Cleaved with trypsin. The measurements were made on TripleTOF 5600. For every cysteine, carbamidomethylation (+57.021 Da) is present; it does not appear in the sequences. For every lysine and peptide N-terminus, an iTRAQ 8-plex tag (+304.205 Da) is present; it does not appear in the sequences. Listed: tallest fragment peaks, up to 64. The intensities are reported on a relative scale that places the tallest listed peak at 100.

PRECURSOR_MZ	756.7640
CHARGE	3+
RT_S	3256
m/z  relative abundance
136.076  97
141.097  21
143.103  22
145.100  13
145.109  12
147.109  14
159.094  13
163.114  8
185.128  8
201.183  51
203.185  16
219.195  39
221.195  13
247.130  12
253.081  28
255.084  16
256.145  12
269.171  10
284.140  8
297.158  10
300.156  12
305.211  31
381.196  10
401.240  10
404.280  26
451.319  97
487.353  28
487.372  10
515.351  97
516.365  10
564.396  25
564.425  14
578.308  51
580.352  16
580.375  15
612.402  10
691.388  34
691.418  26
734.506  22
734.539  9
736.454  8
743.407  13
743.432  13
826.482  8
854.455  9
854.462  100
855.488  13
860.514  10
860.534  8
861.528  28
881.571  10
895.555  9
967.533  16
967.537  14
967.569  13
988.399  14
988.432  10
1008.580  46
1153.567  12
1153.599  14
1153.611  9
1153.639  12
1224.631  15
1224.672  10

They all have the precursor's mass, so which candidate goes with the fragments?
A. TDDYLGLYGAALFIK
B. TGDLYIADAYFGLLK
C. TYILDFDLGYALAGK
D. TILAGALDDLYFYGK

TGDLYIADAYFGLLK, listed as B. The matched b and y ions number 2 for A, 10 for B, 1 for C and 1 for D.

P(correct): 99%
Assigned peaks: imm. Y (136.076), int. IAD (300.156), tag ion (305.211), y1 (451.319), y2 (564.396), b3 (578.308), b4 (691.388), y4 (734.506), b5 (854.455), y5 (881.571), b6 (967.537), b8 (1153.599), b9 (1224.631)